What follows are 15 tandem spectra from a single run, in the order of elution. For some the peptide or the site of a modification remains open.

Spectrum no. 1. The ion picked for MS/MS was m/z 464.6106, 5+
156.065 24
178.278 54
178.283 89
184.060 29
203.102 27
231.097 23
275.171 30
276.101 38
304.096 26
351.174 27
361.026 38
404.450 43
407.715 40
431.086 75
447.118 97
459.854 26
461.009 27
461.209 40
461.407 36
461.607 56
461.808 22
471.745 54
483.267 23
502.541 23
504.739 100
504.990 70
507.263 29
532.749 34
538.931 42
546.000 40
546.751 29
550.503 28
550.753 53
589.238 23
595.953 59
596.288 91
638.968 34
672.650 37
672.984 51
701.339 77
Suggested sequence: C[+71.0371]ETEGNPHTHEAGALSMAHAGK (fairly confident)
Protein match: Peptidyl-prolyl cis-trans isomerase B (ppiB, P35137); Observed mass: 2318.017 Da
What each peak is: y3 at 275.171; y5 at 483.267; y7 at 701.339; y7 2+ at 351.174; y8 2+ at 407.715; y10 2+ at 471.745; y11 2+ at 507.263; y16 3+ at 538.931; y18 3+ at 595.953; y19 3+ at 638.968; y20 3+ at 672.650; b2 at 304.096; b10 2+ at 589.238; b12 3+ at 459.854; b14 3+ at 502.541; a2 at 276.101; prec-H2O 5+ at 461.009; prec-NH3 5+ at 461.209; prec-NH3 5+ isotope at 461.407; prec-NH3 5+ 2nd isotope at 461.607; prec-NH3 5+ 3rd isotope at 461.808; y18 3+ isotope at 596.288; y20 3+ isotope at 672.984

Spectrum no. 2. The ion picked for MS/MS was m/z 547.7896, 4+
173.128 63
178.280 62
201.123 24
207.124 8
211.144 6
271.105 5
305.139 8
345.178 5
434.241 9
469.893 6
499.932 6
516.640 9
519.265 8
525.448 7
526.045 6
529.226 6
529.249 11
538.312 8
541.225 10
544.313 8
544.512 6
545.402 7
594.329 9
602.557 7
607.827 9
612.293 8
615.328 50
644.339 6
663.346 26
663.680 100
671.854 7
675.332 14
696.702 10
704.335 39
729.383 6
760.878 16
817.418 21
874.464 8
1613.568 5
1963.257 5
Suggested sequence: TVGSPLLLPSHHDC[+71.0371]M[+15.9949]IKPR (fairly confident)
Protein match: NAD kinase 1 (ppnKA, O31612); Observed mass: 2187.129 Da
What each peak is: y9 2+ at 612.293; y11 2+ at 704.335; y11 3+ at 469.893; y12 2+ at 760.878; y13 2+ at 817.418; y15 3+ at 615.328; y16 3+ at 644.339; y17 3+ at 663.346; b2 at 201.123; b4 at 345.178; a2 at 173.128; int. PL at 211.144

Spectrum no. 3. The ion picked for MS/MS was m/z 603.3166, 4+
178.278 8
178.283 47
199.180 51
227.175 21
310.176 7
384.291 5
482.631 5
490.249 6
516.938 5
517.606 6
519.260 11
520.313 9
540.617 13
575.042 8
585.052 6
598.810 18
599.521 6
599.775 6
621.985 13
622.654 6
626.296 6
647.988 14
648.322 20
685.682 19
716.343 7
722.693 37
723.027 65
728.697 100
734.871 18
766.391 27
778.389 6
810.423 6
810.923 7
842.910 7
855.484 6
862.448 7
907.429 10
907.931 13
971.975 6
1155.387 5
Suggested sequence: LIELKEESPHRTDAPC[+71.0371]PIYK (fairly confident)
Protein match: 23S rRNA (uracil-C(5))-methyltransferase RlmCD (rlmCD, O31503); Observed mass: 2409.237 Da
What each peak is: y2 at 310.176; y4 at 520.313; y7 at 862.448; y12 2+ at 734.871; y12 3+ at 490.249; y13 2+ at 778.389; y13 3+ at 519.260; y14 2+ at 842.910; y15 2+ at 907.429; y16 3+ at 647.988; y17 3+ at 685.682; y18 3+ at 728.697; y19 3+ at 766.391; y19 4+ at 575.042; b2 at 227.175; b7 at 855.484; b13 3+ at 516.938; b14 2+ at 810.423; b14 3+ at 540.617; a2 at 199.180; prec-H2O 4+ at 598.810; y16 3+ isotope at 648.322; b14 2+ isotope at 810.923; y15 2+ isotope at 907.931

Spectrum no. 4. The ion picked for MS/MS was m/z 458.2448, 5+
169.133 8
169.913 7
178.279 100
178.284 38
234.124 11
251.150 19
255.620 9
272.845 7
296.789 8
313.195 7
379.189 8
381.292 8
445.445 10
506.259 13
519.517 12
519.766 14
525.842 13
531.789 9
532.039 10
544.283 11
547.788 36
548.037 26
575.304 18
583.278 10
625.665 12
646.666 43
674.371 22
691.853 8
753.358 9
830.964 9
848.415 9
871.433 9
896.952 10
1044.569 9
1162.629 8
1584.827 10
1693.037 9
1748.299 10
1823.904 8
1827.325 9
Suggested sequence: VLHPVC[+71.0371]GKPM[+15.9949]VEHVVDEALK (fairly confident)
Protein match: Bifunctional protein GlmU (glmU, P14192); Observed mass: 2286.188 Da
What each peak is: y5 at 575.304; y6 at 674.371; y12 2+ at 691.853; y15 2+ at 871.433; y17 3+ at 646.666; y16-NH3 at 1823.904; prec-CH4SO 5+ at 445.445

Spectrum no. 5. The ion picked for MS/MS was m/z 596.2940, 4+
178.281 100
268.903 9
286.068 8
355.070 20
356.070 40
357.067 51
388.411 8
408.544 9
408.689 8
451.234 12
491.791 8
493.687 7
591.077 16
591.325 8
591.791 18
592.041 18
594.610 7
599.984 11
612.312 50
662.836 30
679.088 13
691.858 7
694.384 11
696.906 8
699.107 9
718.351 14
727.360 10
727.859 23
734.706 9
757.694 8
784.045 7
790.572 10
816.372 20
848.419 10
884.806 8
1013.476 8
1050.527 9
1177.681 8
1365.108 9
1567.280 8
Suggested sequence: LC[+71.0371]HVYEIETPLVSYHEHNK (fairly confident)
Protein match: Ribosomal RNA small subunit methyltransferase I (rsmI, P37544); Observed mass: 2381.147 Da
What each peak is: y8 at 1013.476; y10 2+ at 612.312; y10 3+ at 408.544; y11 2+ at 662.836; y12 2+ at 727.360; y14 2+ at 848.419; b6 at 816.372; b6 2+ at 408.689; y12-H2O 2+ at 718.351; prec-H2O 4+ at 591.791; prec-NH3 4+ at 592.041

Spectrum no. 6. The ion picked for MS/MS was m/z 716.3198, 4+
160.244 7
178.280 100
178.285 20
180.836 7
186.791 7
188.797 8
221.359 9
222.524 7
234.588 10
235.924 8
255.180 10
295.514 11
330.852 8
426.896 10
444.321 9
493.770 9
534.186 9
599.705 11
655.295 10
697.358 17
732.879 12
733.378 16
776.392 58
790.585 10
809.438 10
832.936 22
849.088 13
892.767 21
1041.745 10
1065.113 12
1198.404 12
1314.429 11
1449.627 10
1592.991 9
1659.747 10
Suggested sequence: DPEGNEYM(+15.99)DMLSAYSAVNQGHRHPK (tentative); DPEGNEYMDM(+15.99)LSAYSAVNQGHRHPK (doubtful)
Observed mass: 2861.250 Da
What each peak is (first sequence): y12 2+ at 697.358; y13 2+ at 732.879; y14 2+ at 776.392; y15 2+ at 832.936; b10 at 1198.404; y13 2+ isotope at 733.378

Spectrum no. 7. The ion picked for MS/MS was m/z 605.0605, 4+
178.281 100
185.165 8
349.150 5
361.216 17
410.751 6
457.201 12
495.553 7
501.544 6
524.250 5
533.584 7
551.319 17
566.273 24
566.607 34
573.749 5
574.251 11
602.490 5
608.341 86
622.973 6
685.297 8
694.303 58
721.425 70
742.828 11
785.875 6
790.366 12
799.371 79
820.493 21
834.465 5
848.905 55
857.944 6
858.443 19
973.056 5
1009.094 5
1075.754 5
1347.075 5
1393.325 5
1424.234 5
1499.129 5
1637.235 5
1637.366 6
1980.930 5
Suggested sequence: KDKESDEDQAPSGPLVIGYQIK (fairly confident)
Modifications: none; Molecular formula: C105H169N27O38; Backbone bonds with an ion: 7 of 21; Protein match: DNA polymerase III PolC-type (polC, P13267); Observed mass: 2416.213 Da; Order not shown by the fragments: K1-A10, P11-G13, Y19-K22
What each peak is: y4 at 551.319; y5 at 608.341; y6 at 721.425; y6 2+ at 361.216; y7 at 820.493; y7 2+ at 410.751; b10 2+ at 573.749; b13 2+ at 694.303; b14 2+ at 742.828; b14 3+ at 495.553; b15 2+ at 799.371; b16 2+ at 848.905; b16 3+ at 566.273; b18 3+ at 622.973; b13-H2O 2+ at 685.297; b15-H2O 2+ at 790.366; int. GYQ at 349.150; b16 3+ isotope at 566.607

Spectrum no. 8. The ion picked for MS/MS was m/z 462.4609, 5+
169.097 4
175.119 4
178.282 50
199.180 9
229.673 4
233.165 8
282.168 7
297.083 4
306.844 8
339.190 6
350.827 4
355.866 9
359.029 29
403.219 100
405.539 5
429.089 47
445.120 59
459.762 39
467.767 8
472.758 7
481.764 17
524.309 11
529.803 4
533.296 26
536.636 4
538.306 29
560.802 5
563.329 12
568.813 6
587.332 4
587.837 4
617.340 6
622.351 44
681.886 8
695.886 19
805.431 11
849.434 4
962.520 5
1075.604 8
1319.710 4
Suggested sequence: IINIHHSFLPAFIGANPYKR (fairly confident)
Modifications: none; Molecular formula: C110H166N30O25; Backbone bonds with an ion: 9 of 19; Protein match: Formyltetrahydrofolate deformylase (purU, O34990); Observed mass: 2307.268 Da; Order not shown by the fragments: I1-F8, G14-A15, P17-K19
What each peak is: y1 at 175.119; y4 at 563.329; y4 2+ at 282.168; y5 2+ at 339.190; y7 at 805.431; y7 2+ at 403.219; y8 2+ at 459.762; y8 3+ at 306.844; y9 2+ at 533.296; y9 3+ at 355.866; y10 2+ at 568.813; y11 2+ at 617.340; b8 at 962.520; b8 2+ at 481.764; b9 at 1075.604; b9 2+ at 538.306; b11 2+ at 622.351; b12 2+ at 695.886; b8-H2O 2+ at 472.758; a2 at 199.180; int. PA at 169.097

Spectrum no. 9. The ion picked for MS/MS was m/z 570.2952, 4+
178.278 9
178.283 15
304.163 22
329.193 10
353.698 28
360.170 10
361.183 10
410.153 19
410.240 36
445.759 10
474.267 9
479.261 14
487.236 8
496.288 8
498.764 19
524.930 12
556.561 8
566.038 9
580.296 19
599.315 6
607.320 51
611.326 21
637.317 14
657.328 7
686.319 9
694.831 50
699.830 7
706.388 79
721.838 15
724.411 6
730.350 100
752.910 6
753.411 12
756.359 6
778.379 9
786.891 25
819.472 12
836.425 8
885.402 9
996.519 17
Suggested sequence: HVEIQVLADNYGNTIHLGER (confident)
Modifications: none; Molecular formula: C99H156N30O32; Backbone bonds with an ion: 13 of 19; Protein match: Biotin carboxylase 1 (accC1, P49787); Observed mass: 2277.152 Da; Order not shown by the fragments: H1-I4, G12-T14, E19-R20
What each peak is: y2 at 304.163; y3 at 361.183; y4 at 474.267; y5 at 611.326; y6 at 724.411; y9 at 996.519; y9 2+ at 498.764; y10 2+ at 580.296; y11 2+ at 637.317; y12 2+ at 694.831; y13 2+ at 730.350; y13 3+ at 487.236; y14 2+ at 786.891; y14 3+ at 524.930; y15 2+ at 836.425; b4 at 479.261; b5 at 607.320; b6 at 706.388; b6 2+ at 353.698; b7 at 819.472; b7 2+ at 410.240; b8 2+ at 445.759; y12-NH3 2+ at 686.319; y13-NH3 2+ at 721.838; y14-NH3 2+ at 778.379; prec-NH3 4+ at 566.038

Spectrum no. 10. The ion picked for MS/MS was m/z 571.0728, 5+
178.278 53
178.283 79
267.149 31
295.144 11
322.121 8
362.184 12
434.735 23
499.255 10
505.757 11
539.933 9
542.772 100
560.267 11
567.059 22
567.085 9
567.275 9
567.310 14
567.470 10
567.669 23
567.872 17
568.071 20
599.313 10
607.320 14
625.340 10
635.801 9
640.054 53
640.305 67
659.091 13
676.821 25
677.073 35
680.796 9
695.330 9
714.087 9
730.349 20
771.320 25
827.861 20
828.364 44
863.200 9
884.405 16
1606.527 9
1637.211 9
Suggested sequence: FFFC[+71.0371]TDDKHVDDLLSEGSVNHQVK (fairly confident)
Protein match: Adenine deaminase (adeC, P39761); Observed mass: 2850.328 Da
What each peak is: y5 at 625.340; y8 2+ at 434.735; y9 2+ at 499.255; y10 2+ at 542.772; y10 3+ at 362.184; y11 2+ at 599.313; b2 at 295.144; b12 2+ at 771.320; b13 2+ at 827.861; b14 2+ at 884.405; a2 at 267.149; prec-H2O 5+ at 567.470; prec-NH3 5+ at 567.669; prec-NH3 5+ isotope at 567.872; prec-NH3 5+ 2nd isotope at 568.071

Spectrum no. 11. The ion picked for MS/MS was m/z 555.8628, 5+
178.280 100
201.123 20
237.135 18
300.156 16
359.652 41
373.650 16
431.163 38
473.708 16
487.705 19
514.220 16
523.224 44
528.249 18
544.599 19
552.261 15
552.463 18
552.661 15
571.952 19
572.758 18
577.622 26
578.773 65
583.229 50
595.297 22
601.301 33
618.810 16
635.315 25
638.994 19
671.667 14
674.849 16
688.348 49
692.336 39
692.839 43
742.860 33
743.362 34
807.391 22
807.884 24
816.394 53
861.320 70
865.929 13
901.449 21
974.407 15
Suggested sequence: VHGC[+71.0371]DYDIAVFTNLTQDHLDYHK (fairly confident)
Protein match: UDP-N-acetylmuramoyl-L-alanyl-D-glutamate--2,6-diaminopimelate ligase (murE, Q03523); Observed mass: 2774.278 Da
What each peak is: y8 2+ at 528.249; y9 2+ at 578.773; y10 2+ at 635.315; y11 2+ at 692.336; y12 2+ at 742.860; y13 2+ at 816.394; y13 3+ at 544.599; y14 2+ at 865.929; y14 3+ at 577.622; y15 2+ at 901.449; y15 3+ at 601.301; y16 3+ at 638.994; b2 at 237.135; b5 at 583.229; b6 2+ at 373.650; b7 at 861.320; b7 2+ at 431.163; b8 at 974.407; b8 2+ at 487.705; b9 2+ at 523.224; b10 2+ at 572.758; y13-H2O 2+ at 807.391; y13-NH3 2+ at 807.884; b9-H2O 2+ at 514.220; prec-H2O 5+ at 552.261; prec-NH3 5+ at 552.463; int. DIA at 300.156; prec-NH3 5+ isotope at 552.661; y11 2+ isotope at 692.839; y12 2+ isotope at 743.362

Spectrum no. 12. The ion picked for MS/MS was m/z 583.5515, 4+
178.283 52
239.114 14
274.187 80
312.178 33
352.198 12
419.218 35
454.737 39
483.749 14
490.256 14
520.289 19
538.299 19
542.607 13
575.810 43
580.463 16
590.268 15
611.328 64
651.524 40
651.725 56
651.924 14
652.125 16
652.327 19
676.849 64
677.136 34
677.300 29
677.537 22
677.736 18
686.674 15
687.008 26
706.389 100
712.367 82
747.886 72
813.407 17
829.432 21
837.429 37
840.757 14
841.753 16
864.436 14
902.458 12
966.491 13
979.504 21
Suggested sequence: THLVSPAMAAMAAIHGHFVDVR (confident)
Modifications: none; Molecular formula: C103H163N31O27S2; Backbone bonds with an ion: 12 of 21; Protein match: 3-isopropylmalate dehydratase large subunit (leuC, P80858); Observed mass: 2330.177 Da; Order not shown by the fragments: T1-H2, V4-S5, P6-A7, A13-I14, G16-D20, V21-R22
What each peak is: y2 at 274.187; y7 at 829.432; y8 at 966.491; y8 2+ at 483.749; y10 2+ at 575.810; y11 2+ at 611.328; y12 2+ at 676.849; y13 2+ at 712.367; y14 2+ at 747.886; y15 2+ at 813.407; y15 3+ at 542.607; b2 at 239.114; b3 at 352.198; b5 at 538.299; b7 at 706.389; b8 at 837.429; b8 2+ at 419.218; b9 2+ at 454.737; b10 at 979.504; b10 2+ at 490.256; b20 3+ at 686.674; b5-H2O at 520.289; b20 3+ isotope at 687.008

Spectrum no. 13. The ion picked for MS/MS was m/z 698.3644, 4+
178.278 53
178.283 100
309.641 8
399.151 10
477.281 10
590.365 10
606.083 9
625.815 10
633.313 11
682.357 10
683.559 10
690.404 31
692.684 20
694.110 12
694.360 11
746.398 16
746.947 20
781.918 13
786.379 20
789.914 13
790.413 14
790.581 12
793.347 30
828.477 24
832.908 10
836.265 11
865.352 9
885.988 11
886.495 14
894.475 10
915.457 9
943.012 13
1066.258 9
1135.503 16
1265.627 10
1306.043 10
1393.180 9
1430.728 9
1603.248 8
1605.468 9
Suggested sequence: TDRYEQINDYIEALLKPRPDNVK (fairly confident)
Modifications: none; Molecular formula: C123H196N34O40; Backbone bonds with an ion: 8 of 22; Protein match: tRNA 5-hydroxyuridine methyltransferase (trmR, O32036); Observed mass: 2789.428 Da; Order not shown by the fragments: T1-Q6, E12-A13, K16-K23
What each peak is: y8 2+ at 477.281; y10 2+ at 590.365; y12 2+ at 690.404; y13 2+ at 746.947; y14 2+ at 828.477; y15 2+ at 885.988; y16 2+ at 943.012; b6 at 793.347; b9 at 1135.503; prec-NH3 4+ at 694.110; prec-NH3 4+ isotope at 694.360; y15 2+ isotope at 886.495

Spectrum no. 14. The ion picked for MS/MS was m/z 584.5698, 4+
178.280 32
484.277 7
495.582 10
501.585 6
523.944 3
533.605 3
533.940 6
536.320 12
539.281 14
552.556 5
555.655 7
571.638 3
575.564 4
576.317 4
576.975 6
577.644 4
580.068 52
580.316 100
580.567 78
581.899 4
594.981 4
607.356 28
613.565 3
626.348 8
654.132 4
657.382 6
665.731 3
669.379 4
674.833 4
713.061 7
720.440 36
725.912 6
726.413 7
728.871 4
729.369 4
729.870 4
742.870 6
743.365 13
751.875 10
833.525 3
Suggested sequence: QAMKPDTIHTLEHLLAFTIR (fairly confident)
Modifications: none; Molecular formula: C105H171N29O29S; Backbone bonds with an ion: 9 of 19; Protein match: S-ribosylhomocysteine lyase (luxS, O34667); Observed mass: 2334.250 Da; Order not shown by the fragments: A2-K4, P5-D6, T7-I8, T10-H13, F17-R20
What each peak is: y4 at 536.320; y5 at 607.356; y6 at 720.440; y7 at 833.525; y11 2+ at 657.382; y12 2+ at 725.912; y12 3+ at 484.277; y14 3+ at 555.655; y16 3+ at 626.348; y19 4+ at 552.556; b13 2+ at 751.875; b13 3+ at 501.585; b14 3+ at 539.281; b15 3+ at 576.975; b12-NH3 2+ at 674.833; b13-H2O 2+ at 742.870; b13-NH3 2+ at 743.365; prec-H2O 4+ at 580.068; prec-NH3 4+ at 580.316; prec-NH3 4+ isotope at 580.567; y12 2+ isotope at 726.413

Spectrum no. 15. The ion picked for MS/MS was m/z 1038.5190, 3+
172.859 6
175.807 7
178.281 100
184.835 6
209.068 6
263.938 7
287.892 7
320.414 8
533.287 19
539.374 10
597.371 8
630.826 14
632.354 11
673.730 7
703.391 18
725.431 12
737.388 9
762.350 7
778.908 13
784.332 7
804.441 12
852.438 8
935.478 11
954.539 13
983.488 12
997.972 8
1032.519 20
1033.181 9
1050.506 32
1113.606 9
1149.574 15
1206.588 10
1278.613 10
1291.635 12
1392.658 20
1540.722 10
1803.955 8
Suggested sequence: RLVEVQQTSAM(+15.99)LTTFNEVDMTAVMNLR (confident)
Modifications: oxidation on M11; Molecular formula: C131H221N37O44S3; Backbone bonds with an ion: 13 of 26; Protein match: Dihydrolipoyllysine-residue succinyltransferase component of 2-oxoglutarate dehydrogenase complex (odhB, P16263); Observed mass: 3112.535 Da; Order not shown by the fragments: R1-V5, Q7-T8, S9-T13, T14-F15, M24-R27
What each peak is: y4 at 533.287; y5 at 632.354; y6 at 703.391; y7 at 804.441; y8 at 935.478; y9 at 1050.506; y10 at 1149.574; y11 at 1278.613; y12 at 1392.658; b5 at 597.371; b6 at 725.431; b8 at 954.539; b13 2+ at 737.388; b18 2+ at 1032.519; b14-H2O 2+ at 778.908; b15-H2O 2+ at 852.438

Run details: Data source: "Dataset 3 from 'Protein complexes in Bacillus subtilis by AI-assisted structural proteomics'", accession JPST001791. The sample originates from Bacillus subtilis subsp. subtilis str. 168. Cells crosslinked in suspension with DSSO, lysed; soluble proteome fractionated by protein SEC into pools; tryptic digestion; crosslinked peptides enriched by SCX and separated by peptide SEC; Orbitrap Fusion Lumos or Q Exactive HF LC-MS/MS. Sample details: strain: 168; material: cells, soluble proteome; treatment: in-cell crosslinking with DSSO; extract: crosslinked peptides enriched by cation exchange and size exclusion chromatography. The protease here was trypsin. MS used: Orbitrap Fusion Lumos.